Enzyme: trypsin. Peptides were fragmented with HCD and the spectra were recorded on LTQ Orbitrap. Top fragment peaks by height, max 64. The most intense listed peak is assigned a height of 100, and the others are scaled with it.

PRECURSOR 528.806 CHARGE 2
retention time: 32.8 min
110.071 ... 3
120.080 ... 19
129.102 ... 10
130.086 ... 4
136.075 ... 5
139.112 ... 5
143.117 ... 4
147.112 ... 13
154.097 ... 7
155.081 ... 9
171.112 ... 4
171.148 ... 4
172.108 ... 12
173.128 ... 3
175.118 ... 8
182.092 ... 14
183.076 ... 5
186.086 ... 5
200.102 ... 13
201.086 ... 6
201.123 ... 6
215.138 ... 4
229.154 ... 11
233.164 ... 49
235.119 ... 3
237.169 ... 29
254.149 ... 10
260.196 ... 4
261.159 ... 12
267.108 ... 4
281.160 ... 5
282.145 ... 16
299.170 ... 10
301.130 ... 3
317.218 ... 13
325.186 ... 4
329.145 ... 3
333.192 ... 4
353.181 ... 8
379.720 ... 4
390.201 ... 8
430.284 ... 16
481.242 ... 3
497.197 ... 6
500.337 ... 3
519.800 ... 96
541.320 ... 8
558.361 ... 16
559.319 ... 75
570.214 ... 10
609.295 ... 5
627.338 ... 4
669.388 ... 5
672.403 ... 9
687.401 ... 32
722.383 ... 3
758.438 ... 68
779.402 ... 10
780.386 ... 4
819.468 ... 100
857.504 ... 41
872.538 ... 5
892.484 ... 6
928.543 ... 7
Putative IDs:
1. QAVAEQLGIK | firm
Molecular formula: C46H81N13O15; Calculated mass: 1055.5975 Da; Explained intensity: 50%; Bonds covered: 8 of 9; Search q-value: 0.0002; Precursor neutral mass: 1055.597 Da
Marked peaks:
110.071 ... 3 "?"
120.080 ... 19 "?"
129.102 ... 10 "y1-H2O"
130.086 ... 4 "y1-NH3"
136.075 ... 5 "?"
139.112 ... 5 "?"
143.117 ... 4 "internal AV-CO"
147.112 ... 13 "y1"
154.097 ... 7 "?"
155.081 ... 9 "?"
171.112 ... 4 "internal AV"
171.148 ... 4 "?"
172.108 ... 12 "a2"
173.128 ... 3 "?"
175.118 ... 8 "?"
182.092 ... 14 "b2-H2O"
183.076 ... 5 "b2-NH3"
186.086 ... 5 "?"
200.102 ... 13 "b2"
201.086 ... 6 "internal AE"
201.123 ... 6 "?"
215.138 ... 4 "?"
229.154 ... 11 "?"
233.164 ... 49 "?"
235.119 ... 3 "?"
237.169 ... 29 "?"
254.149 ... 10 "?"
260.196 ... 4 "y2"
261.159 ... 12 "?"
267.108 ... 4 "?"
281.160 ... 5 "b3-H2O"
282.145 ... 16 "b3-NH3"
299.170 ... 10 "b3"
301.130 ... 3 "?"
317.218 ... 13 "y3"
325.186 ... 4 "?"
329.145 ... 3 "internal AEQ"
333.192 ... 4 "?"
353.181 ... 8 "b4-NH3"
379.720 ... 4 "y7++"
390.201 ... 8 "?"
430.284 ... 16 "?"
481.242 ... 3 "b5-H2O"
497.197 ... 6 "?"
500.337 ... 3 "?"
519.800 ... 96 "precursor-H2O++"
541.320 ... 8 "?"
558.361 ... 16 "y5"
559.319 ... 75 "?"
570.214 ... 10 "?"
609.295 ... 5 "b6-H2O"
627.338 ... 4 "?"
669.388 ... 5 "y6-H2O"
672.403 ... 9 "?"
687.401 ... 32 "y6"
722.383 ... 3 "b7-H2O"
758.438 ... 68 "y7"
779.402 ... 10 "b8-H2O"
780.386 ... 4 "b8-NH3"
819.468 ... 100 "?"
857.504 ... 41 "y8"
872.538 ... 5 "?"
892.484 ... 6 "b9-H2O"
928.543 ... 7 "y9"